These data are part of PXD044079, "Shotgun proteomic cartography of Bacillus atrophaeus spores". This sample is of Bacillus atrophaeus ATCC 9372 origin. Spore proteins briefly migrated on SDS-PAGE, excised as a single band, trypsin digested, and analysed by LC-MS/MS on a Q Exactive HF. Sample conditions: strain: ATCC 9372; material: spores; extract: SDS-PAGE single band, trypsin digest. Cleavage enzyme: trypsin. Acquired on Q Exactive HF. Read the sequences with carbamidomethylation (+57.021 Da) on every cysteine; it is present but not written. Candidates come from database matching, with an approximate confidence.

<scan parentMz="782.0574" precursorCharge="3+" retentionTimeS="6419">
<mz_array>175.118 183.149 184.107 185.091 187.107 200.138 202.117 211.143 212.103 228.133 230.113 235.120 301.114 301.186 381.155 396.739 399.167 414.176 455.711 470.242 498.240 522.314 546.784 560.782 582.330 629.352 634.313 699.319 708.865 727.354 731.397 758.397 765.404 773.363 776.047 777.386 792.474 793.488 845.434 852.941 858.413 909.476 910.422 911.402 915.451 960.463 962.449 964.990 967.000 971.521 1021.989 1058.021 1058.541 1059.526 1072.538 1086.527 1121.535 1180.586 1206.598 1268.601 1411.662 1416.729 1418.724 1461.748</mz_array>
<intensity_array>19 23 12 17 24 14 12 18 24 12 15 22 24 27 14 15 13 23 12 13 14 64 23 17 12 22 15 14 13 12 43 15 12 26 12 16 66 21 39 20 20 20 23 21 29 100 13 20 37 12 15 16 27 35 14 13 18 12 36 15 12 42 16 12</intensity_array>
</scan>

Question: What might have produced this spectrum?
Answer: QTWVFEHPIFVN[Deamidated]SEGTAVGPK (secure, 99%)

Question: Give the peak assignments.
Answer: 183.149: PI-CO internal; 202.117: a2; 211.143: PI internal; 212.103: b2-H2O; 228.133: AVG internal; 230.113: b2; 235.120: HP internal; 301.186: y3; 399.167: b3-NH3; 414.176: FEH internal; 455.711: b7-H2O++; 498.240: b4-NH3; 560.782: b9-H2O++; 629.352: y7; 634.313: b10-H2O++; 708.865: y14++; 758.397: y8; 773.363: b6-H2O; 776.047: precursor-H2O+++; 777.386: y15++; 845.434: y9; 858.413: b14++; 910.422: b7-H2O; 911.402: b7-NH3; 915.451: y17++; 960.463: y10; 964.990: y18++; 1058.021: y19++; 1059.526: y11; 1121.535: b9-NH3; 1206.598: y12; 1268.601: b10-NH3; 1416.729: y14

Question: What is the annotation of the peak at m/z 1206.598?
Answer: Identity of m/z 1206.598: y12 - the last 12 residues (FVNSEGTAVGPK), charge 1+.

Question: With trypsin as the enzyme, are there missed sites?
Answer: Zero missed sites.

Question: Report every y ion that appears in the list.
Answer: y3, y7, y8, y9, y10, y11, y12, y14, y15, y17, y18 and y19.

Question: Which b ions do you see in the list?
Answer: b2 and b14.